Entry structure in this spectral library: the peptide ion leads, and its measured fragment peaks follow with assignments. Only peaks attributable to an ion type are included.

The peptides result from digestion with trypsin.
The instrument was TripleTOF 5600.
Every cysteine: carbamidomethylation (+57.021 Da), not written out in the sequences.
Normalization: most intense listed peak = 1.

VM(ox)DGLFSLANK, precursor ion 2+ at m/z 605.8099
#1 1064.504 | 0.09 b10
#2 964.507 | 1.00 y9
#3 849.469 | 0.38 y8
#4 556.268 | 0.19 y10^2
#5 532.310 | 0.28 y5
#6 532.235 | 0.38 b5
#7 433.204 | 0.19 int DGLF
#8 362.140 | 0.23 b3
#9 332.197 | 0.19 y3
#10 261.155 | 0.33 y2
#11 247.113 | 0.24 b2
#12 120.080 | 0.24 F immonium
Match probability: 0.99

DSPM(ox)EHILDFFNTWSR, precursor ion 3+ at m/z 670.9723
#1 2010.902 | 0.20 prec
#2 1808.841 | 0.43 y14
#3 1348.580 | 0.07 b11
#4 1298.641 | 0.09 y10
#5 1201.515 | 0.26 b10
#6 1185.567 | 0.25 y9
#7 1072.484 | 0.40 y8
#8 1054.454 | 0.52 b9
#9 1036.437 | 0.08 b9-18
#10 957.458 | 0.32 y7
#11 939.429 | 0.23 b8
#12 826.337 | 0.11 b7
#13 810.390 | 0.50 y6
#14 793.365 | 0.13 y6-17
#15 713.253 | 0.08 b6
#16 663.320 | 1.00 y5
#17 646.295 | 0.25 y5-17
#18 645.312 | 0.10 y5-18
#19 624.282 | 0.17 int PM(ox)EHI
#20 549.278 | 0.39 y4
#21 511.197 | 0.26 int PM(ox)EH
#22 448.230 | 0.34 y3
#23 374.139 | 0.07 int PM(ox)E
#24 267.108 | 0.09 int EH
#25 262.151 | 0.13 y2
#26 249.099 | 0.06 int EH-18
#27 203.066 | 0.08 b2
#28 175.071 | 0.18 a2
#29 120.081 | 0.36 F immonium
#30 110.072 | 0.07 H immonium
Match probability: 0.99

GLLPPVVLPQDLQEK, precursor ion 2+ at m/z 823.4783
#1 1362.762 | 1.00 y12
#2 1168.669 | 0.06 y10
#3 1069.604 | 0.12 y9
#4 970.506 | 0.21 y8
#5 857.430 | 0.30 y7
#6 738.431 | 0.06 y13^2
#7 676.440 | 0.08 b7
#8 577.382 | 0.08 b6
#9 517.294 | 0.09 y4
#10 341.147 | 0.08 int PQD
#11 276.158 | 0.11 y2
#12 244.095 | 0.06 int QD
Match probability: 0.99

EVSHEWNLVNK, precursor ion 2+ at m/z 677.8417
#1 1208.557 | 0.20 b10
#2 1126.554 | 0.35 y9
#3 995.474 | 0.33 b8
#4 902.483 | 0.40 y7
#5 864.381 | 0.14 b7-18
#6 773.429 | 0.20 y6
#7 768.327 | 0.27 b6
#8 668.835 | 1.00 prec-18^2
#9 582.249 | 0.35 b5
#10 564.253 | 0.40 b5-18
#11 520.275 | 0.27 y8^2
#12 453.202 | 0.27 b4
#13 360.229 | 0.20 y3
#14 354.141 | 0.20 int SHE
#15 261.159 | 0.47 y2
#16 201.122 | 0.27 a2
#17 159.091 | 0.13 W immonium
#18 129.101 | 0.13 y1-18
Match probability: 0.99

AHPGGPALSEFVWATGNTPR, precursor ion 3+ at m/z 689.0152
#1 2065.036 | 0.12 prec
#2 1521.751 | 0.07 b15
#3 1420.702 | 0.07 b14
#4 1349.659 | 0.10 b13
#5 1163.582 | 0.61 b12
#6 1064.518 | 0.27 b11
#7 1001.515 | 0.11 y9
#8 917.451 | 0.29 b10
#9 902.448 | 1.00 y8
#10 899.436 | 0.07 b10-18
#11 884.431 | 0.16 y8-18
#12 788.396 | 0.07 b9
#13 770.395 | 0.05 b9-18
#14 716.369 | 0.81 y7
#15 701.373 | 0.12 b8
#16 698.360 | 0.09 y7-18
#17 645.331 | 0.79 y6
#18 588.289 | 0.15 b7
#19 544.282 | 0.38 y5
#20 532.766 | 0.11 b11^2
#21 493.275 | 0.06 int PGGPAL
#22 451.732 | 0.05 y8^2
#23 443.217 | 0.05 y8-17^2
#24 380.193 | 0.09 int PGGPA
#25 373.217 | 0.05 y3
#26 272.171 | 0.16 y2
#27 255.144 | 0.10 y2-17
#28 209.101 | 0.07 b2
#29 159.091 | 0.16 W immonium
#30 120.080 | 0.11 F immonium
Match probability: 0.99